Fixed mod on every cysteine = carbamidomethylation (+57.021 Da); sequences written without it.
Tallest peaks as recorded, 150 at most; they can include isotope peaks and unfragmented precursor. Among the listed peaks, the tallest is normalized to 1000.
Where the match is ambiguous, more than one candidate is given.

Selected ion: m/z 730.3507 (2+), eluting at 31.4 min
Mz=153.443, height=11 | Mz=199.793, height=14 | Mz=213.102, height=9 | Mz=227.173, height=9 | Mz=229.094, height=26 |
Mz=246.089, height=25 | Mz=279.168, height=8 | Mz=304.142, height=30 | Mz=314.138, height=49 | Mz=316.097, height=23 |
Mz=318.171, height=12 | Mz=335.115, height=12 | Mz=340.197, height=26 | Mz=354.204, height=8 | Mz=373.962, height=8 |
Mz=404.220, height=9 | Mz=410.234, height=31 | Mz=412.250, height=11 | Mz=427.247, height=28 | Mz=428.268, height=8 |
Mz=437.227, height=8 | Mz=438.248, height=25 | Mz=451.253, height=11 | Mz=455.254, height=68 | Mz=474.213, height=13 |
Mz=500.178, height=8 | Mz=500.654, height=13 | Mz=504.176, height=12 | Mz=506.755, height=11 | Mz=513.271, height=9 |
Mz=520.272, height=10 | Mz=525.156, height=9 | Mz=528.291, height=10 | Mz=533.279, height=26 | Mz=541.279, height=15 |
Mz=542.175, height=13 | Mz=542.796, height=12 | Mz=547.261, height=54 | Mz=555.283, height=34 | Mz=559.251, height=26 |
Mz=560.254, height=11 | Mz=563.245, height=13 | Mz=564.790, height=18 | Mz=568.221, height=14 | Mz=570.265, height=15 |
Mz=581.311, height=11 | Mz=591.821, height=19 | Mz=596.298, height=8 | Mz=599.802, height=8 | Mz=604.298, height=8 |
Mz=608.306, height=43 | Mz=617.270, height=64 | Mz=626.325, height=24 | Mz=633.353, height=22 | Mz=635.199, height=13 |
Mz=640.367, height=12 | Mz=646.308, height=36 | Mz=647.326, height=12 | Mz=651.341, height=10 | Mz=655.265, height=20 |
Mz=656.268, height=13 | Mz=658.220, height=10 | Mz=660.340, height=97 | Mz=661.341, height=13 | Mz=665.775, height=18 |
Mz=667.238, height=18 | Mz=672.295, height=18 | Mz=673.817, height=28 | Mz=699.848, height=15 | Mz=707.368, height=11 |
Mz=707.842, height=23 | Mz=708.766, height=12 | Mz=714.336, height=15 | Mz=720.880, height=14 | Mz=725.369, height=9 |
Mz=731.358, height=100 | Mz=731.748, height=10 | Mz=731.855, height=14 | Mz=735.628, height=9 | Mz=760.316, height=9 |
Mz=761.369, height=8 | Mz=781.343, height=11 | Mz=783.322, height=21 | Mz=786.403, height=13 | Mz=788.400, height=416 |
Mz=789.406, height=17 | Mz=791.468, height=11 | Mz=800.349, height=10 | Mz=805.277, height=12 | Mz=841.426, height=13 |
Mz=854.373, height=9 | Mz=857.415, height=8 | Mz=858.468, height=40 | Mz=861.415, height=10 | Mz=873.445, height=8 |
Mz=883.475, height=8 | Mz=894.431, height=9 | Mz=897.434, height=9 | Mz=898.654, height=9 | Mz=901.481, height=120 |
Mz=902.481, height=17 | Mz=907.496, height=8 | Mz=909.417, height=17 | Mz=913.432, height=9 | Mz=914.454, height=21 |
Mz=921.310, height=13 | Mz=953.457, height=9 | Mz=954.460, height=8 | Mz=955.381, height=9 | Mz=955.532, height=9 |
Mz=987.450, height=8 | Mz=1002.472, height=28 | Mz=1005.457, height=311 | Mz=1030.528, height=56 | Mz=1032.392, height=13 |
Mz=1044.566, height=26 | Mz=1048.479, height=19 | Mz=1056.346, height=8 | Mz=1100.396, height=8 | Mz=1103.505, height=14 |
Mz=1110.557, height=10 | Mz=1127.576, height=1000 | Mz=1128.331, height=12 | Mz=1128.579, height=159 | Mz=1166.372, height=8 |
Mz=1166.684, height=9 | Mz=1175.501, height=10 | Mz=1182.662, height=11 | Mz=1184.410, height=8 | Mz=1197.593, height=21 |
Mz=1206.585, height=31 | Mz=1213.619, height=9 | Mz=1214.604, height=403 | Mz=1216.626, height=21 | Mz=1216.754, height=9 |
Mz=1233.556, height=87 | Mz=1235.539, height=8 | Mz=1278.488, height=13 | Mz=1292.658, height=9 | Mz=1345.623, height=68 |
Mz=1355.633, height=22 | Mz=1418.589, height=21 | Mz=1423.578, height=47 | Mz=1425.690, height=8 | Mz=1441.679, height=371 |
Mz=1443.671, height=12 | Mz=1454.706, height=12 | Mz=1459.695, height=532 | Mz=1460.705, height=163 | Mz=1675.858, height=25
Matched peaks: 547.26: y4 | 660.34: y5 +I | 788.40: y7 +GA | 901.48: y8 +L | 451.25: y8^2 | 1030.53: y9 +E | 1127.58: y10 +P | 1214.60: y11 +S | 246.09: b2 +NM | 672.30: b6 | 800.35: b8 +GA | 913.43: b9 +I | 883.48: y8-H2O | 506.76: y9-H2O^2 | 1110.56: y10-NH3 | 555.28: y10-H2O^2 | 1197.59: y11-NH3 | 316.10: b3-NH3 | 655.27: b6-NH3 | 783.32: b8-NH3 | 1459.70: precursor | 656.27: b6-NH3 iso1 | 661.34: y5 iso1 | 789.41: y7 iso1 | 902.48: y8 iso1 | 1128.58: y10 iso1 | 1460.71: precursor iso1
Sequence: NMSPELGAIGWER
P(correct): 99%
Chemical formula: C63H98N18O20S; Intensity explained: 54%; Source protein: ABM domain-containing protein (PDIGIT_LOCUS2292, A0A9W4U3I8); Protein positions: 105-117; Organism: Periconia digitata; Cleavage: one end was not made by the enzyme; Stretches of unproven order: N1-M2, G7-A8, G10-R13

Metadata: Sample origin: Periconia digitata. Sample conditions: strain: Y3 (CNCM I-4278); material: mycelium. The proteins were cleaved with trypsin. Which instrument? timsTOF Pro.